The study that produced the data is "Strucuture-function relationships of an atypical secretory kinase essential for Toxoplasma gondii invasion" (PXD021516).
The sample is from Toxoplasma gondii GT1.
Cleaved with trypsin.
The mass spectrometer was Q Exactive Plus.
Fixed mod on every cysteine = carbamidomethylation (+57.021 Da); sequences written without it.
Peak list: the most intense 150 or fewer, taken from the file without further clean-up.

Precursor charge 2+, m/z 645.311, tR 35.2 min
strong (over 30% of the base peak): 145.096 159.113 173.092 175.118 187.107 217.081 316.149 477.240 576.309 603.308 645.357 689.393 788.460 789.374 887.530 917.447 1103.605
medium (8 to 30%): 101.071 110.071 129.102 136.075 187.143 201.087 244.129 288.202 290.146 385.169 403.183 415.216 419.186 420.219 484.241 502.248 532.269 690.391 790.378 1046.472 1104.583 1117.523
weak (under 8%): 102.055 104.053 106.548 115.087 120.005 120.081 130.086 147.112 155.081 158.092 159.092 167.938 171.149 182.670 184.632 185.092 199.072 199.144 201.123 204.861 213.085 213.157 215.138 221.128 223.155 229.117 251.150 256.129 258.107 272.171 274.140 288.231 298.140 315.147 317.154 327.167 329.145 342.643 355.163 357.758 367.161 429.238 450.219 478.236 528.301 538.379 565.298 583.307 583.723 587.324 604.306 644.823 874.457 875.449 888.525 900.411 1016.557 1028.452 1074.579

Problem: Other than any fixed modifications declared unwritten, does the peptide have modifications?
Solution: No, none to report.

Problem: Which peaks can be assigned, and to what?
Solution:
* 101.071 = immonium Q
* 102.055 = immonium E
* 145.096 = a2
* 155.081 = b2-H2O
* 158.092 = y1-NH3
* 159.092 = immonium W
* 173.092 = b2
* 175.118 = y1
* 244.129 = b3
* 290.146 = y2
* 329.145 = AEQ internal
* 355.163 = b4-H2O
* 419.186 = y3
* 450.219 = y7-H2O²⁺
* 532.269 = y4
* 603.308 = y5
* 604.306 = y5 13C
* 789.374 = y6
* 790.378 = y6 13C
* 900.411 = y7-NH3
* 917.447 = y7
* 1046.472 = y8
* 1117.523 = y9

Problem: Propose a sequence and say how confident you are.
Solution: TAAEQWALEDR
ID confidence: 99%
Likely also present: SVSEVVLVGGSTR, charge 2, m/z 645.36; its peaks: b2 187.107, b3 274.140, b4 403.183, y4 420.219, y5 477.240, b5 502.248, y6 576.309, y7 689.393, y8 788.460, y9 887.530, y11 1103.605